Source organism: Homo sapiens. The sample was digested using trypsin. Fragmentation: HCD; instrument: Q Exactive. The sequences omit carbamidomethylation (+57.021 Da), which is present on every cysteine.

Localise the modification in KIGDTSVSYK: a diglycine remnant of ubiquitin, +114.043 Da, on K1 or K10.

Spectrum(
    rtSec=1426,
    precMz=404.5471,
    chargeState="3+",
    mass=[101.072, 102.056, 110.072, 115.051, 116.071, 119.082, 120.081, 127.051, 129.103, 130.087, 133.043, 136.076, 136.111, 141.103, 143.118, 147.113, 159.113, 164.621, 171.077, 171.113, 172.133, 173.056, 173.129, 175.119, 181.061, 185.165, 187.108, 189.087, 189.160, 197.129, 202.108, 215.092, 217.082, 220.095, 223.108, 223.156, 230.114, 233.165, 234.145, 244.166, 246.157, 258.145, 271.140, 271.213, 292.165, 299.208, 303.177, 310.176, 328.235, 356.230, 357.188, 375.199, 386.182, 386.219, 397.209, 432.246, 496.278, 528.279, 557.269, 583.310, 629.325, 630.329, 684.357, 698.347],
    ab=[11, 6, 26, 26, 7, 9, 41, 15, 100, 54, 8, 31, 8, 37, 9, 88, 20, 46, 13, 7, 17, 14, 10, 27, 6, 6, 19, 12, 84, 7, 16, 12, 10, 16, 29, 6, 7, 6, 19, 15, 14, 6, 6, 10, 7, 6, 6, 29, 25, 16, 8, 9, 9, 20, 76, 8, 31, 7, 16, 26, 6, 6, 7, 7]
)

So it is K1: K(gg)IGDTSVSYK. K1, not K10, is consistent with y1 at 147.113, y2 at 310.176 and y4 at 496.278.

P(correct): 0.99
Ion assignments: 147.11 (y1), 310.18 (y2), 397.21 (y3), 496.28 (y4), 583.31 (y5), 684.36 (y6), 356.23 (b2), 528.28 (b4), 629.33 (b5), 129.10 (y1-H2O), 130.09 (y1-NH3), 292.17 (y2-H2O), 698.35 (b6-H2O), 328.24 (a2), 136.08 (imm. Y)